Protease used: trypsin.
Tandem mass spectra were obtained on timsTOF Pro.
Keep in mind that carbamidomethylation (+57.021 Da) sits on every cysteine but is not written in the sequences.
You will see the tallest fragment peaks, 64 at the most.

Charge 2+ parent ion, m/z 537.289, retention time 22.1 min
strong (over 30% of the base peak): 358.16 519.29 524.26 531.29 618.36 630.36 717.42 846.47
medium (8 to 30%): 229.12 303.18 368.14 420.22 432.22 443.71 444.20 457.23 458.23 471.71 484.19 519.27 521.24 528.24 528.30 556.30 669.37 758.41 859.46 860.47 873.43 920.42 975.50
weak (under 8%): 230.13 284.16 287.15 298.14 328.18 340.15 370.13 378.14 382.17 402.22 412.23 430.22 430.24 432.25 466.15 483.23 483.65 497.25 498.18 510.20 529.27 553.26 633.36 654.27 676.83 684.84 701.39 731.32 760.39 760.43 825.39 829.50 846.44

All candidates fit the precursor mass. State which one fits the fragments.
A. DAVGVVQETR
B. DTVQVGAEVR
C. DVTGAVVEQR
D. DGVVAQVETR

The answer is DVTGAVVEQR, option C. Looking at matched b and y ions, we get 1 for A, 4 for B, 9 for C and 1 for D.

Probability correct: 0.90
Labelled peaks: 630.36 -> y5; 531.29 -> y4; 758.41 -> y7; 860.47 -> y8 13C; 859.46 -> y8; 303.18 -> y2; 444.20 -> b5; 432.22 -> y3; 701.39 -> y6; 430.24 -> y8²⁺; 298.14 -> b3-H2O